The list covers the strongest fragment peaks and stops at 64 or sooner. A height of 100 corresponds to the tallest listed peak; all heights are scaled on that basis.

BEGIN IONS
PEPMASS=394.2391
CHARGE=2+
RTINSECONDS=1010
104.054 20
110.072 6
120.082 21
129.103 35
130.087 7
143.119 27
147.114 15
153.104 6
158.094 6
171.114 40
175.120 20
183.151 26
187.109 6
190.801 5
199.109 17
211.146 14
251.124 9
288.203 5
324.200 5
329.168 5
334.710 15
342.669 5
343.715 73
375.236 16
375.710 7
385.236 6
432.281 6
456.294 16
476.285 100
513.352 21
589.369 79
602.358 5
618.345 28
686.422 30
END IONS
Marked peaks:
  158.09 y1-NH3
  171.11 a2
  175.12 y1
  183.15 internal-PL-CO
  199.11 b2
  211.15 internal-PL
  288.20 y2
  334.71 y6-H2O 2+
  343.72 y6 2+
  375.24 y3
  385.24 prec-H2O 2+
  476.29 y4
  589.37 y5
  686.42 y6
ID: TPLTSIR - firm
Modified residues: none
Elemental formula: C34H62N10O11
Mass error: +4.7 ppm
Cleavages seen: 6 of 6

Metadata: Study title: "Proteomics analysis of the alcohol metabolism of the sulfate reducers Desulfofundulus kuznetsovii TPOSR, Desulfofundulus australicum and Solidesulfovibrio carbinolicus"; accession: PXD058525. Sample details: material: cells; genotype: wild type; treatment: electron donor: methanol; dose: 20 mM; medium: sulfate basal medium with cobalt and vitamin B12; time: mid-exponential phase. The proteins underwent trypsin digestion. Instrument: Orbitrap Exploris 480; fragmentation: HCD.